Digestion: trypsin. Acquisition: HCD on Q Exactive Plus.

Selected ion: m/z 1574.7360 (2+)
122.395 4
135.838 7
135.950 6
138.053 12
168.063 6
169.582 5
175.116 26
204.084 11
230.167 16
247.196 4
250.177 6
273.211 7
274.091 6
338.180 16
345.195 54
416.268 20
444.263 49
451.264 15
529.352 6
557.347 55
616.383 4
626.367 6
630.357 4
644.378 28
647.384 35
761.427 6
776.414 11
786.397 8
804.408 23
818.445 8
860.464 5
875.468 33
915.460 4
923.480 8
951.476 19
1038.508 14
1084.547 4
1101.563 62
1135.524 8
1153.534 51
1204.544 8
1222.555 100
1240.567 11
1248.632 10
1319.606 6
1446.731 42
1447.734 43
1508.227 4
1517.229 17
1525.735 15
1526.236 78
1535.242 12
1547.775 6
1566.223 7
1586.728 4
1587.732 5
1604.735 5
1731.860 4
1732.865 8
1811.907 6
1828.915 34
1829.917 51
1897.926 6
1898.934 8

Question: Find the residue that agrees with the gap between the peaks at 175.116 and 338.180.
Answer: The separation is 163.064, consistent with tyrosine (Y) at residue mass 163.063.

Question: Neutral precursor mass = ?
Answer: Mass (neutral) 3147.457 Da, computed as (m/z − 1.00728) × 2.

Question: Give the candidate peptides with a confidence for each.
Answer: [TMT6plex]-DVLSC[Carbamidomethyl]FSDS[Phospho]PPSTPTFPEGGNPVLYR
Match probability: 95%
Also possible: none

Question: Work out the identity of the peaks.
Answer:
| m/z | ion |
|---|---|
| 175.116 | y1 |
| 230.167 | whole tag |
| 338.180 | y2 |
| 345.195 | b1 |
| 416.268 | a2 |
| 444.263 | b2 |
| 451.264 | y3 |
| 529.352 | a3 |
| 557.347 | b3 |
| 616.383 | a4 |
| 626.367 | b4-H2O |
| 630.357 | y5-NH3 |
| 644.378 | b4 |
| 647.384 | y5 |
| 761.427 | y6 |
| 776.414 | a5 |
| 786.397 | b5-H2O |
| 804.408 | b5 |
| 818.445 | y7 |
| 875.468 | y8 |
| 923.480 | a6 |
| 951.476 | b6 |
| 1038.508 | b7 |
| 1101.563 | y10 |
| 1135.524 | b8-H2O |
| 1153.534 | b8 |
| 1222.555 | b9-H3PO4 |
| 1248.632 | y11 |
| 1319.606 | b10-H3PO4 |
| 1446.731 | y13 |
| 1447.734 | y13 M+1 |
| 1525.735 | prec-H3PO4^2 |
| 1547.775 | y14 |
| 1566.223 | prec-NH3^2 |
| 1604.735 | b13-H3PO4 |
| 1731.860 | y16 |
| 1732.865 | y16 M+1 |
| 1828.915 | y17 |
| 1829.917 | y17 M+1 |
| 1897.926 | y18-H3PO4 |
| 1898.934 | y18-H3PO4 M+1 |

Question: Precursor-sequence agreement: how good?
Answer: Taking 1574.7304 as the calculated m/z, the error equals +3.5 ppm.

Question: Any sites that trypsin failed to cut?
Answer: Missed cleavages: none.

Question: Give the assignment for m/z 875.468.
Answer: For m/z 875.468, the assignment is y8: the last 8 residues (GGNPVLYR), charge 1+.

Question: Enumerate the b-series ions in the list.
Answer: b1, b2, b3, b4, b5, b6, b7 and b8.